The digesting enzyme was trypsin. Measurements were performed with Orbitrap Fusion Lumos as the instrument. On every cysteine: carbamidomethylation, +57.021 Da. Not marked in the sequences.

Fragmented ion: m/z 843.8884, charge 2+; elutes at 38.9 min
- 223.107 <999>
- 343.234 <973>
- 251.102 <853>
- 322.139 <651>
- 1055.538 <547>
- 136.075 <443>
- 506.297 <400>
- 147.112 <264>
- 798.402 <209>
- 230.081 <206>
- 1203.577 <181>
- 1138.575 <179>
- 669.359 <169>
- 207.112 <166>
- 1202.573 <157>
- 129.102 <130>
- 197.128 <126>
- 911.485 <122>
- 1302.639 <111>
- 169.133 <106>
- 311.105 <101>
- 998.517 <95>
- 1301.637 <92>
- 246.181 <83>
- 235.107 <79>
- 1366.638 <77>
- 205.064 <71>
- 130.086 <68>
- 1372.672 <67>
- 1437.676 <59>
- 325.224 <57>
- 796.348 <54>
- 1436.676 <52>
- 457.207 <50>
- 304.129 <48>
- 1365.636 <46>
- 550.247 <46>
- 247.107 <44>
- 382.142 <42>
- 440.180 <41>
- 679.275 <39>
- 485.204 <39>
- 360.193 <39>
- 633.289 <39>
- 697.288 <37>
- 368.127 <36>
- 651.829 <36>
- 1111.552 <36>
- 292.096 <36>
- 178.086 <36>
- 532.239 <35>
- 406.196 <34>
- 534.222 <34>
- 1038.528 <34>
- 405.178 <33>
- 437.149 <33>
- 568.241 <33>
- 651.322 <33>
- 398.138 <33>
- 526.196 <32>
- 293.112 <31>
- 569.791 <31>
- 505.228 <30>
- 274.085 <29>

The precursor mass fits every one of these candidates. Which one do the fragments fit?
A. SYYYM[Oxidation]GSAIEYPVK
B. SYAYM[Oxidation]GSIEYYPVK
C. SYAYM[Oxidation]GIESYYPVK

Choose B, SYAYM[Oxidation]GSIEYYPVK.

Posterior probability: 99%
Fragment assignments:
m/z 129.102: y1-H2O+
m/z 130.086: y1-NH3+
m/z 136.075: immonium Y
m/z 147.112: y1+
m/z 169.133: internal PV-CO
m/z 197.128: internal PV
m/z 205.064: internal M[Oxidation]G
m/z 207.112: internal YA-CO
m/z 223.107: a2+
m/z 235.107: internal YA
m/z 246.181: y2+
m/z 251.102: b2+
m/z 274.085: internal M[Oxidation]GS-H2O
m/z 292.096: internal M[Oxidation]GS
m/z 293.112: internal EY
m/z 304.129: b3-H2O+
m/z 311.105: internal YM[Oxidation]
m/z 322.139: b3+
m/z 325.224: y3-H2O+
m/z 343.234: y3+
m/z 360.193: internal YPV
m/z 368.127: internal YM[Oxidation]G
m/z 382.142: internal AYM[Oxidation]
m/z 405.178: internal M[Oxidation]GSI
m/z 406.196: internal IEY
m/z 457.207: a4+
m/z 485.204: b4+
m/z 506.297: y4+
m/z 568.241: b5-CH4SO+
m/z 669.359: y5+
m/z 798.402: y6+
m/z 911.485: y7+
m/z 998.517: y8+
m/z 1055.538: y9+
m/z 1138.575: y10-CH4SO+
m/z 1202.573: y10+
m/z 1203.577: y10+ iso1
m/z 1301.637: y11-CH4SO+
m/z 1302.639: y11-CH4SO+ iso1
m/z 1365.636: y11+
m/z 1372.672: y12-CH4SO+
m/z 1436.676: y12+
m/z 1437.676: y12+ iso1